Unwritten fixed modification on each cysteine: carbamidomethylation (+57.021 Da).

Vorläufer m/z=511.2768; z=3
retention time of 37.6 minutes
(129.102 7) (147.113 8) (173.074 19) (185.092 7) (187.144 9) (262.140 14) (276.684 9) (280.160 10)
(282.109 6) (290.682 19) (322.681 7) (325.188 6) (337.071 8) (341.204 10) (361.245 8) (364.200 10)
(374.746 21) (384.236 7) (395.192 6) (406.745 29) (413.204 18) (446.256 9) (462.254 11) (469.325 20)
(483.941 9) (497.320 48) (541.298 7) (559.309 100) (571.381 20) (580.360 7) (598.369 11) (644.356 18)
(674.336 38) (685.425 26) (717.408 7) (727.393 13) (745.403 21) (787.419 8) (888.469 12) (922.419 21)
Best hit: LRGGLM[+15.9949]TIDPSLDK
Probability correct: 0.99
PTMs: oxidation on M6 | Precursor error: +0.6 ppm | Explained intensity: 62% | Bonds covered: 9 of 13 | Protein match: Translin-associated factor X-interacting protein 1 (TSNAXIP1, Q2TAA8) | Protein's organism: Homo sapiens
Marked peaks: [(129.102, "y1-H2O+"), (147.113, "y1+"), (185.092, "PS internal"), (262.140, "y2+"), (280.160, "y5++"), (322.681, "b6++"), (364.200, "b7-H2O++"), (384.236, "b4+"), (413.204, "IDPS internal"), (462.254, "y4+"), (469.325, "a5+"), (497.320, "b5+"), (541.298, "y5-H2O+"), (559.309, "y5+"), (580.360, "b6-CH4SO+"), (644.356, "b6+"), (674.336, "y6+"), (717.408, "a7+"), (727.393, "b7-H2O+"), (745.403, "b7+"), (787.419, "y7+"), (888.469, "y8+")]

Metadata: Organism of origin: Homo sapiens. Digestion of the proteins employed trypsin. MS/MS fragmentation: HCD.